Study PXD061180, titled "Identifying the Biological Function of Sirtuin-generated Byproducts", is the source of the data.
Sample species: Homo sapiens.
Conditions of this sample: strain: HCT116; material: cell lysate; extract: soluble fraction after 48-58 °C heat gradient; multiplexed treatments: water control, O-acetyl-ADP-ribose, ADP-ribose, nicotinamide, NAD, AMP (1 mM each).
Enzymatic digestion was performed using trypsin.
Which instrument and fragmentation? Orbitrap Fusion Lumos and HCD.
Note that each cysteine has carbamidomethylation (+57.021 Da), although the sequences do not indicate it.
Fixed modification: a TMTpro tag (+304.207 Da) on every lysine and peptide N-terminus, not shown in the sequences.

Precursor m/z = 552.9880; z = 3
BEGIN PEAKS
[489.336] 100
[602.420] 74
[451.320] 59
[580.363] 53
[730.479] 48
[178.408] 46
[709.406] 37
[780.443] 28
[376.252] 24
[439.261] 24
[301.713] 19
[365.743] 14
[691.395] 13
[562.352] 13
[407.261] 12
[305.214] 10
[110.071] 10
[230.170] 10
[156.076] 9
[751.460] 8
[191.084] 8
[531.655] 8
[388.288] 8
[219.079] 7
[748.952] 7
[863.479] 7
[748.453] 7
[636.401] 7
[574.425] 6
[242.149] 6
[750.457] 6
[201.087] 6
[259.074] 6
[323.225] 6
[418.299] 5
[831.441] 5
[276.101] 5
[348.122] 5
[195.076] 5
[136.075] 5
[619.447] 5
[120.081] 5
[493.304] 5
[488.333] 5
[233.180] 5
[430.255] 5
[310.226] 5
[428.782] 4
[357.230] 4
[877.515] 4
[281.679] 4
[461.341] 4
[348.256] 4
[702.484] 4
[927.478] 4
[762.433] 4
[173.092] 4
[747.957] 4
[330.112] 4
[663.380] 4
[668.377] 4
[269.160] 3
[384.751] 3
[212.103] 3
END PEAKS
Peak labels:
int. AE-CO: 173.092
int. M(ox)A-CO: 191.084
int. AE: 201.087
int. M(ox)A: 219.079
int. LQ: 242.149
int. QM(ox): 276.101
y2-H2O++: 281.679
cleaved tag: 305.214
int. M(ox)AE-H2O: 330.112
int. M(ox)AE: 348.122
a1: 348.256
b1: 376.252
y1: 451.320
a2: 461.341
b2: 489.336
p-CH4SO+++: 531.655
y2-H2O: 562.352
a3: 574.425
y2: 580.363
b3: 602.420
y3-H2O: 691.395
a4: 702.484
y3: 709.406
b4: 730.479
y4-H2O: 762.433
y4: 780.443
y5-CH4SO: 863.479
b5: 877.515
y5: 927.478
Candidate: ALLQM(ox)AEEK
Est. probability: 99%
Formula: C60[13C]14H127N13[15N]4O22S
Calculated mass: 1655.9413 Da
Bonds covered: 8 of 8
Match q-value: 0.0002
Taxon: Homo sapiens
Precursor neutral mass: 1655.942 Da
Residues whose order the peaks leave open: none